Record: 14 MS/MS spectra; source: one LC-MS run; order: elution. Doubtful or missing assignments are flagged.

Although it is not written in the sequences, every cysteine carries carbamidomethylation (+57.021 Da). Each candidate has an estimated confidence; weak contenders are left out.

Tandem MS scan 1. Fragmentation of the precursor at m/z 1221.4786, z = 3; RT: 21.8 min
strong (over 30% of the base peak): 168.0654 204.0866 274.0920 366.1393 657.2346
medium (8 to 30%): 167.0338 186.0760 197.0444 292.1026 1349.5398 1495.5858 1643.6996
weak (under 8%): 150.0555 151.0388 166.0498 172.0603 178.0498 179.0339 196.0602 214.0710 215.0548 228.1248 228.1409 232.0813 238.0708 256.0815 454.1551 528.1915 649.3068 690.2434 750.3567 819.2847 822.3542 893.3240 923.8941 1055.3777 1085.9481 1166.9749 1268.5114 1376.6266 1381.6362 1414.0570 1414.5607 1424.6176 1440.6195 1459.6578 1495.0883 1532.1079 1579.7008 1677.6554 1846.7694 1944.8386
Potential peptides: no peptide assigned

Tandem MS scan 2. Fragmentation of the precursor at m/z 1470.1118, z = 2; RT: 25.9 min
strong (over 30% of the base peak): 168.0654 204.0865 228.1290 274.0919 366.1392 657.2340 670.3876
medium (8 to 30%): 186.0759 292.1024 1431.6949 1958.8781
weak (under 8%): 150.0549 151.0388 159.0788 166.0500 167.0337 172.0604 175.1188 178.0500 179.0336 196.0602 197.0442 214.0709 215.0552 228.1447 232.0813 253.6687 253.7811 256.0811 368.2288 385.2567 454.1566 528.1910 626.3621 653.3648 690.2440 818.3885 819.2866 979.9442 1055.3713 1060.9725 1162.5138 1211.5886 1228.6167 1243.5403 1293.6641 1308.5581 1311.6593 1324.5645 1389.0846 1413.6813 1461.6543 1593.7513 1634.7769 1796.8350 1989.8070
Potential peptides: {"EN[Glycan:HexNAc3Hex5NeuAc1]ISDPTSPLR": "90%"}
Formula: C116H191N19O68; Residues whose order the peaks leave open: E1-D5, P6-S8, P9-L10
Fragment ions:
168.0654  HexNAc-2H2O
175.1188  y1
186.0759  HexNAc-H2O
204.0865  HexNAc
274.0919  NeuAc-H2O
292.1024  NeuAc
366.1392  HexHexNAc
368.2288  y3-NH3
385.2567  y3
528.1910  Hex2HexNAc
653.3648  y6-NH3
657.2340  HexHexNAcNeuAc
670.3876  y6
979.9442  Y4++
1060.9725  Y5++
1228.6167  Y0
1431.6949  Y1
1634.7769  Y2
1796.8350  Y3
1958.8781  Y4

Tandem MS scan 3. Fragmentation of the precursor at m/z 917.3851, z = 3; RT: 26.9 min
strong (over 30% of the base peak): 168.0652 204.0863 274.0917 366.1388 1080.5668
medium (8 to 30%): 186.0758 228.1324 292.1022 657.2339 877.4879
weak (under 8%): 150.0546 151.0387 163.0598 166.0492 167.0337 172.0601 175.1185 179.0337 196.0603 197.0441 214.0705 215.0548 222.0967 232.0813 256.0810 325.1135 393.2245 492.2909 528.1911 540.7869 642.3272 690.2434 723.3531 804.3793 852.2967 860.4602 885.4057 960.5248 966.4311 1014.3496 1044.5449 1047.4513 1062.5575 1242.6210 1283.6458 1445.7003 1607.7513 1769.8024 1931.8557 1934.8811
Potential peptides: {"N[Glycan:HexNAc3Hex6NeuAc1]GTLVAFR": "90%"}
Formula: C110H180N16O64; Residues whose order the peaks leave open: N1-L4, A6-F7
Fragment ions:
168.0652  HexNAc-2H2O
175.1185  y1
186.0758  HexNAc-H2O
204.0863  HexNAc
274.0917  NeuAc-H2O
292.1022  NeuAc
366.1388  HexHexNAc
393.2245  y3
492.2909  y4
528.1911  Hex2HexNAc
540.7869  Y1++
642.3272  Y2++
657.2339  HexHexNAcNeuAc
723.3531  Y3++
804.3793  Y4++
877.4879  Y0
885.4057  Y5++
1080.5668  Y1
1283.6458  Y2
1445.7003  Y3
1607.7513  Y4
1769.8024  Y5

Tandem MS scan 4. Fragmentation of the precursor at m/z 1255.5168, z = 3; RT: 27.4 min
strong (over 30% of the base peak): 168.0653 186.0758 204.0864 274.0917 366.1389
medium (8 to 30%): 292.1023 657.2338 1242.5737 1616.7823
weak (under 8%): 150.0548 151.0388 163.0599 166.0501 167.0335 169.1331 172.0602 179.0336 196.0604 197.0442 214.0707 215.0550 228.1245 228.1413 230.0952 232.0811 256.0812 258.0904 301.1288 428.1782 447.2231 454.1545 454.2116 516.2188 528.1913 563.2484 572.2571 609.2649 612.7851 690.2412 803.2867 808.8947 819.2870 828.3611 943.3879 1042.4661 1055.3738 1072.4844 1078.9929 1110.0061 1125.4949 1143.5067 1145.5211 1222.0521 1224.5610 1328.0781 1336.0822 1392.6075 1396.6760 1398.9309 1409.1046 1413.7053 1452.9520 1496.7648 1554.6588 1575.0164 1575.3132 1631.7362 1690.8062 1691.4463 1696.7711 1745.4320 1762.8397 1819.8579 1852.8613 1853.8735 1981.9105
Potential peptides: no confident match

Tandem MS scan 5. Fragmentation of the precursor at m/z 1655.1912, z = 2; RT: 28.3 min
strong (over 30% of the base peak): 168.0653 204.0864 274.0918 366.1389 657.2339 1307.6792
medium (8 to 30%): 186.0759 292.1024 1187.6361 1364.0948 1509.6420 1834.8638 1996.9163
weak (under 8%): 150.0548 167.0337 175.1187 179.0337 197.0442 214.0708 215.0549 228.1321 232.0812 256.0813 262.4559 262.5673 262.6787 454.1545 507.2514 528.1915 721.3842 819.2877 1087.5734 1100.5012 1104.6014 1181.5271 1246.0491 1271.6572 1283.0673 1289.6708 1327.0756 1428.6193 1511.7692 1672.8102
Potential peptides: {"GLN[Glycan:HexNAc4Hex5NeuAc2]VTLSSTGR": "90%"}
Formula: C129H217N21O78; Residues whose order the peaks leave open: G1-V4, T5-L6, S7-G10
Fragment ions:
168.0653  HexNAc-2H2O
175.1187  y1
186.0759  HexNAc-H2O
204.0864  HexNAc
228.1321  int. LN
274.0918  NeuAc-H2O
292.1024  NeuAc
366.1389  HexHexNAc
507.2514  y5
528.1915  Hex2HexNAc
657.2339  HexHexNAcNeuAc
721.3842  y7
1104.6014  Y0
1307.6792  Y1
1672.8102  Y3
1834.8638  Y4
1996.9163  Y5

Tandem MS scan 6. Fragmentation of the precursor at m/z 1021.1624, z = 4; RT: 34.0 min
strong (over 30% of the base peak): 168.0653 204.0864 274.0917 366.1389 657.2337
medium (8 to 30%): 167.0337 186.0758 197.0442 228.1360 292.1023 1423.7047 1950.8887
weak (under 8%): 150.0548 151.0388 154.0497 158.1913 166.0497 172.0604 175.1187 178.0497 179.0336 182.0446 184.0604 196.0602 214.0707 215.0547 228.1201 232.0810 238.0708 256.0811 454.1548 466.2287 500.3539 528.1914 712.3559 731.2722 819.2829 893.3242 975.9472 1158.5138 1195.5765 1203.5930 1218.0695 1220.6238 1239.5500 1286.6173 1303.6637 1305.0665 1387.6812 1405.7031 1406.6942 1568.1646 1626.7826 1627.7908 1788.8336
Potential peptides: {"N[Glycan:HexNAc5Hex6NeuAc3]FTENDLLVR": "90%"}
Formula: C162H261N23O97; Residues whose order the peaks leave open: N1-D6, L7-V9
Fragment ions:
168.0653  HexNAc-2H2O
175.1187  y1
186.0758  HexNAc-H2O
204.0864  HexNAc
274.0917  NeuAc-H2O
292.1023  NeuAc
366.1389  HexHexNAc
500.3539  y4
528.1914  Hex2HexNAc
657.2337  HexHexNAcNeuAc
712.3559  Y1++
975.9472  Y4++
1220.6238  Y0
1423.7047  Y1
1626.7826  Y2
1627.7908  Y2 M+1
1788.8336  Y3
1950.8887  Y4

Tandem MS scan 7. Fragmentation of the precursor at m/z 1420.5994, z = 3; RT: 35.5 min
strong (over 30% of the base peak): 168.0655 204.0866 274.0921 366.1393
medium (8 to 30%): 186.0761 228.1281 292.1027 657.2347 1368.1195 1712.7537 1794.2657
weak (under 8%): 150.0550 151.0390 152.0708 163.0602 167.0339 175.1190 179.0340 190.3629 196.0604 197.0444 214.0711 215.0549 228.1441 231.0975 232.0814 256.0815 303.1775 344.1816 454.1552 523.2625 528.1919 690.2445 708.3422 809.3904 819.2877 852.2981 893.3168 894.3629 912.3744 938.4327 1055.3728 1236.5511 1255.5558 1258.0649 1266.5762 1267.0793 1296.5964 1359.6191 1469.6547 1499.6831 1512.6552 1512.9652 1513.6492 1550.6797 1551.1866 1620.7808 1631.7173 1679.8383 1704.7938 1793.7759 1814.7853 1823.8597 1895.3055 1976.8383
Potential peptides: {"TELFSSSCPGGIMLNETGQGYQR, glycosylated (about 1728 Da of glycan, composition uncertain)": "90%"}
Fragment ions:
168.0655  HexNAc-2H2O
175.1190  y1
186.0761  HexNAc-H2O
204.0866  HexNAc
231.0975  b2
303.1775  y2
344.1816  b3
366.1393  HexHexNAc
523.2625  y4
528.1919  Hex2HexNAc
708.3422  y6
809.3904  y7
894.3629  b8-H2O
912.3744  b8
938.4327  y8
1236.5511  b12
1266.5762  Y0++
1267.0793  Y0++ M+1
1296.5964  y11
1368.1195  Y1++
1469.6547  Y2++
1550.6797  Y3++
1551.1866  Y3++ M+1
1620.7808  y15
1631.7173  Y4++

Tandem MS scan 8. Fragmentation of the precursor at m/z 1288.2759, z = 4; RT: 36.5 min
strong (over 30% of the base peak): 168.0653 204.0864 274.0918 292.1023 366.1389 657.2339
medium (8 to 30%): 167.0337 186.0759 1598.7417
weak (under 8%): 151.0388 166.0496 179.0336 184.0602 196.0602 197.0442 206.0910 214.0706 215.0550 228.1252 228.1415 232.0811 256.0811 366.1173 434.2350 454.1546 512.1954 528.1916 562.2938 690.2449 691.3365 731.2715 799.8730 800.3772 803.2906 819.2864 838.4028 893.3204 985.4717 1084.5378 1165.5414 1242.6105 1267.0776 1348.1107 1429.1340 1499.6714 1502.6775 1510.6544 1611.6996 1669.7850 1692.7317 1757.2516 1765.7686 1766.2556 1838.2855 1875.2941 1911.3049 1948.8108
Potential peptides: {"ENLTAPGSDSAVFFEQGTTR with an N-glycan of about 3023 Da, composition not settled": "90%"}
Fragment ions:
168.0653  HexNAc-2H2O
186.0759  HexNAc-H2O
204.0864  HexNAc
274.0918  NeuAc-H2O
292.1023  NeuAc
366.1389  HexHexNAc
434.2350  y4
528.1916  Hex2HexNAc
562.2938  y5
657.2339  HexHexNAcNeuAc
691.3365  y6
799.8730  y15++
800.3772  y15++ M+1
838.4028  y7
985.4717  y8
1084.5378  y9
1165.5414  Y1++
1242.6105  y11
1267.0776  Y2++
1348.1107  Y3++
1429.1340  Y4++
1598.7417  y15
1669.7850  y16

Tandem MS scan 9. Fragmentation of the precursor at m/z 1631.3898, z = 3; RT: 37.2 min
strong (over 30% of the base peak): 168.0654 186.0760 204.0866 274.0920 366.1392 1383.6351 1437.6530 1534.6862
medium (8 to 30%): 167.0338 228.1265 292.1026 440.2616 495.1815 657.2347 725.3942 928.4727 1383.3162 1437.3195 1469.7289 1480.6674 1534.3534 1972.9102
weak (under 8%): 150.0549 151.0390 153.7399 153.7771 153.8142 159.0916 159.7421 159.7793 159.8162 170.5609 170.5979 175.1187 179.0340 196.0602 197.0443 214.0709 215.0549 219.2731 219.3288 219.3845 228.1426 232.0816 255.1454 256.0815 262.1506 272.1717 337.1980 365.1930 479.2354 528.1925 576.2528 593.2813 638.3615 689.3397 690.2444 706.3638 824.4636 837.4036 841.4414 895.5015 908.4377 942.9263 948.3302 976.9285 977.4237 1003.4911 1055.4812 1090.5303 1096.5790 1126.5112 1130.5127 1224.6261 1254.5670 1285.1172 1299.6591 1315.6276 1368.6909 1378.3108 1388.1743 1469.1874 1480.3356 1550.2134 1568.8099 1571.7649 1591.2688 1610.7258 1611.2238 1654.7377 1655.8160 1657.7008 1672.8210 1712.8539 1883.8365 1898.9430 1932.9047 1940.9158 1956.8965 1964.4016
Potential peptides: {"GVAHNNLMAM[Oxidation]AQETGDNLYWGSVTGSQSNAVSPTPAPR with O-linked sugar of composition HexNAc1Hex1NeuAc2 (+947.323 Da) (unlocalised)": "90%"}
Fragment ions:
159.0916  imm(W)
168.0654  HexNAc-2H2O
175.1187  y1
186.0760  HexNAc-H2O
204.0866  HexNAc
255.1454  y2-NH3
262.1506  y5-H2O++
272.1717  y2
274.0920  NeuAc-H2O
292.1026  NeuAc
337.1980  a4
365.1930  b4
366.1392  HexHexNAc
440.2616  y4
479.2354  b5
576.2528  b6-NH3
593.2813  b6
638.3615  y6
657.2347  HexHexNAcNeuAc
689.3397  b7-NH3
706.3638  b7
725.3942  y7
824.4636  y8
837.4036  b8
895.5015  y9
908.4377  b9
1055.4812  b10
1096.5790  y11
1126.5112  b11
1224.6261  y12
1254.5670  b12
1315.6276  Y0+++
1368.6909  y14
1383.3162  Y1+++
1469.7289  y15
1568.8099  y16
1610.7258  b31++
1611.2238  y31-H2O++
1712.8539  y18
1883.8365  b18
1898.9430  y19
1972.9102  Y0++

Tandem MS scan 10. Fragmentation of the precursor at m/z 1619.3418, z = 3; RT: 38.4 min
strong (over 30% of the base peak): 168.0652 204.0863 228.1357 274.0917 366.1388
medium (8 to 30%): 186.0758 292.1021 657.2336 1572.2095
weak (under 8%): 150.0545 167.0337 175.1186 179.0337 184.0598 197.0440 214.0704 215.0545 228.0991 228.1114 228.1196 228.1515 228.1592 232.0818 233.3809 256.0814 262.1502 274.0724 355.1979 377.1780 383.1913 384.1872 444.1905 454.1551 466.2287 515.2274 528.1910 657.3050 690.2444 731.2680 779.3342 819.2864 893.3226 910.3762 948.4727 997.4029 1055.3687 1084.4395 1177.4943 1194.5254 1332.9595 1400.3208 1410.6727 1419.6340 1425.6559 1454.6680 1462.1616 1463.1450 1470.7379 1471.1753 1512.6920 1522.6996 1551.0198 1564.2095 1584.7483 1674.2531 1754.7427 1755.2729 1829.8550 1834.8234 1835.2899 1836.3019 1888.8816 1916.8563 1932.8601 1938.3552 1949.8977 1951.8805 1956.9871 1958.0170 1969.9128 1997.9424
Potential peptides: no confident match

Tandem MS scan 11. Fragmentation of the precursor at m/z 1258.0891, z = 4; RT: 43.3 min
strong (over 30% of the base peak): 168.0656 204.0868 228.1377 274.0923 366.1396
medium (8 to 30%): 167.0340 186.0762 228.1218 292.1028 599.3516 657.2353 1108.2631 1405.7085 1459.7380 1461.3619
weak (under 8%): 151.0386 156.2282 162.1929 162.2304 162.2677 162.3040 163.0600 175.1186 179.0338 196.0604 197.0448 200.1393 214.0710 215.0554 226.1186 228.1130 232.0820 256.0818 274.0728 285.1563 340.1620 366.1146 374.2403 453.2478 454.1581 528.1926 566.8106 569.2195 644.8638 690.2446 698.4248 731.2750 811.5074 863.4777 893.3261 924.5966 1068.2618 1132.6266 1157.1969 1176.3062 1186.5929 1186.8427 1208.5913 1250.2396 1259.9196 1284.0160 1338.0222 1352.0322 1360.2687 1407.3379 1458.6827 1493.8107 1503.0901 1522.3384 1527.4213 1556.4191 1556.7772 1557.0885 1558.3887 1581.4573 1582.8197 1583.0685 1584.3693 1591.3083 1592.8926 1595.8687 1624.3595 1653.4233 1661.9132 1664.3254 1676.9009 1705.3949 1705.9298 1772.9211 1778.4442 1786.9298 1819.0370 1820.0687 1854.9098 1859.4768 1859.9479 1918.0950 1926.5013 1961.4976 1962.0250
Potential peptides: {"VGQLQLSHNLSLVILVPQNLK with an N-glycan of about 2716 Da, composition not settled": "90%"}
Fragment ions:
168.0656  HexNAc-2H2O
186.0762  HexNAc-H2O
204.0868  HexNAc
226.1186  int. PQ
274.0923  NeuAc-H2O
285.1563  b3
292.1028  NeuAc
340.1620  int. PQN
366.1396  HexHexNAc
374.2403  y3
453.2478  int. PQNL
528.1926  Hex2HexNAc
599.3516  y5
657.2353  HexHexNAcNeuAc
698.4248  y6
811.5074  y7
863.4777  b8
924.5966  y8
1157.1969  Y0++
1360.2687  Y2++
1522.3384  Y4++

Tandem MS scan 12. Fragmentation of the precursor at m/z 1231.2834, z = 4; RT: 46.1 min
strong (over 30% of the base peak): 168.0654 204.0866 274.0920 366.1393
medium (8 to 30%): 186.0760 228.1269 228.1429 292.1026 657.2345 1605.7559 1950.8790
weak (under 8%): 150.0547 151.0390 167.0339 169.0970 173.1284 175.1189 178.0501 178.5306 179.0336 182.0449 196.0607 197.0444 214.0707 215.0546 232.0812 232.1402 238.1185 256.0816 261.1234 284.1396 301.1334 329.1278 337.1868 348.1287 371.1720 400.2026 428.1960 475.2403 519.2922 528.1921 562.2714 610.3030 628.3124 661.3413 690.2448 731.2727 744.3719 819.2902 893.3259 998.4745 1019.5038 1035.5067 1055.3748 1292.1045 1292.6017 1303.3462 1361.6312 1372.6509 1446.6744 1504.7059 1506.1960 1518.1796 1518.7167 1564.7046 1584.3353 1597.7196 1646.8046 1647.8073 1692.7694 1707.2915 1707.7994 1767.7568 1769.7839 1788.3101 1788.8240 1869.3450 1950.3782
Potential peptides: {"SIPACVPWSPYLFQPN[Glycan:HexNAc4Hex5NeuAc1]DTCIVSGWGR selected as M+1": "90%"}
Formula: C210H318N40O91S2; Residues whose order the peaks leave open: S1-V6, P7-S9, P10-Q14, P15-D17, T18-I20, G23-W24
Fragment ions:
168.0654  HexNAc-2H2O
169.0970  int. PA
173.1284  a2
175.1189  y1
186.0760  HexNAc-H2O
204.0866  HexNAc
232.1402  y2
261.1234  int. PY
274.0920  NeuAc-H2O
284.1396  int. PW
292.1026  NeuAc
329.1278  int. PAC
366.1393  HexHexNAc
371.1720  int. PWS
428.1960  int. PACV
475.2403  y4
528.1921  Hex2HexNAc
562.2714  y5
610.3030  b6-H2O
628.3124  b6
657.2345  HexHexNAcNeuAc
661.3413  y6
744.3719  int. PWSPYL
998.4745  b9
1035.5067  y9
1361.6312  y12
1605.7559  Y1++
1646.8046  b14
1647.8073  b14 M+1
1707.2915  Y2++
1707.7994  Y2++ M+1
1788.3101  Y3++
1788.8240  Y3++ M+1
1869.3450  Y4++
1950.3782  Y5++
1950.8790  Y5++ M+1

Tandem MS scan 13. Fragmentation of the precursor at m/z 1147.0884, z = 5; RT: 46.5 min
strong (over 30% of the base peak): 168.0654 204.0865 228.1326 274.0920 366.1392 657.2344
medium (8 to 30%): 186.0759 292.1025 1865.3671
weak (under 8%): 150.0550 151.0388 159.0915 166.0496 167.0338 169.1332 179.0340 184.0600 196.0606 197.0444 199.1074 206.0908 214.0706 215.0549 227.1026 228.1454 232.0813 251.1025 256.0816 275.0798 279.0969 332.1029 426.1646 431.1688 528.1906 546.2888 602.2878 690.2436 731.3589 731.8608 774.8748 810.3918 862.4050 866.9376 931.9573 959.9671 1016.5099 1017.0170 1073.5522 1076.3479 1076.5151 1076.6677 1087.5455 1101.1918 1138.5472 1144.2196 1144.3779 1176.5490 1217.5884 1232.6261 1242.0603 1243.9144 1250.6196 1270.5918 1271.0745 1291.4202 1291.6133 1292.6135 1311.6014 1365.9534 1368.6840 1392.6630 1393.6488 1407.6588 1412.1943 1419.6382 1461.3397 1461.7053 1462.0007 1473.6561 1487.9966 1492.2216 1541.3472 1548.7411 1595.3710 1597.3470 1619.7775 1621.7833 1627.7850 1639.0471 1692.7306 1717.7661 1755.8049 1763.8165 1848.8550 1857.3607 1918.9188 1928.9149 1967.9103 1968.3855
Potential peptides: {"NCGVNCSGDVFTALIGEIASPNYPKPYPENSR with an N-glycan of about 2205 Da, composition not settled": "90%"}
Fragment ions:
168.0654  HexNAc-2H2O
186.0759  HexNAc-H2O
199.1074  int. PE-CO
204.0865  HexNAc
227.1026  int. PE
274.0920  NeuAc-H2O
275.0798  b2
292.1025  NeuAc
332.1029  b3
366.1392  HexHexNAc
431.1688  b4
528.1906  Hex2HexNAc
602.2878  y5
657.2344  HexHexNAcNeuAc
731.3589  y12++
731.8608  y12++ M+1
774.8748  y13++
810.3918  y14++
862.4050  y7
866.9376  y15++
959.9671  y17++
1016.5099  y18++
1017.0170  y18++ M+1
1087.5455  y9
1232.6261  y22++
1243.9144  Y1+++
1250.6196  y10
1311.6014  Y2+++
1419.6382  Y4+++
1461.7053  y12
1473.6561  Y5+++
1548.7411  y13
1619.7775  y14
1763.8165  Y0++
1865.3671  Y1++
1918.9188  y17

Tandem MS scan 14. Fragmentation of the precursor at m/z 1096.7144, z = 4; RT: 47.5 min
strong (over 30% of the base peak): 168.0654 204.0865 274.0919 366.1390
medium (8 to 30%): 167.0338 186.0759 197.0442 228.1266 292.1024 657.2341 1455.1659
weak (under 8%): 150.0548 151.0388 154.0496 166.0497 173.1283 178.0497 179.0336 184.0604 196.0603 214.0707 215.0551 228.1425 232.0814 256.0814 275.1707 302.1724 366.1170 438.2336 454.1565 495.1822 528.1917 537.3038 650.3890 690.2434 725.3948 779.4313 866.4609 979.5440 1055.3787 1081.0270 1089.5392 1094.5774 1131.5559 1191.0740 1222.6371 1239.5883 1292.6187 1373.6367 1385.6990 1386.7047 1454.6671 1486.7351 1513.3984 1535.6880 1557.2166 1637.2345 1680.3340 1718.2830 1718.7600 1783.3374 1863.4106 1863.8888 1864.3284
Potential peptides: {"SLTFN[Glycan:HexNAc4Hex5NeuAc2]ETYQDISELVYGAK selected as M+1": "90%"}
Formula: C182H284N28O95; Residues whose order the peaks leave open: S1-T3, F4-E6, G17-K19
Fragment ions:
168.0654  HexNAc-2H2O
173.1283  a2
186.0759  HexNAc-H2O
204.0865  HexNAc
274.0919  NeuAc-H2O
275.1707  y3
292.1024  NeuAc
302.1724  b3
366.1390  HexHexNAc
438.2336  y4
528.1917  Hex2HexNAc
537.3038  y5
650.3890  y6
657.2341  HexHexNAcNeuAc
779.4313  y7
866.4609  y8
979.5440  y9
1089.5392  Y0++
1094.5774  y10
1191.0740  Y1++
1222.6371  y11
1292.6187  Y2++
1373.6367  Y3++
1385.6990  y12
1386.7047  y12 M+1
1454.6671  Y4++
1455.1659  Y4++ M+1
1486.7351  y13
1535.6880  Y5++

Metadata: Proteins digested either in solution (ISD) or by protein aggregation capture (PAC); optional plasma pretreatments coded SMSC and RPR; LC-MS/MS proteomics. Experimental condition: material: serum. Protease used: trypsin. Fragmented by HCD.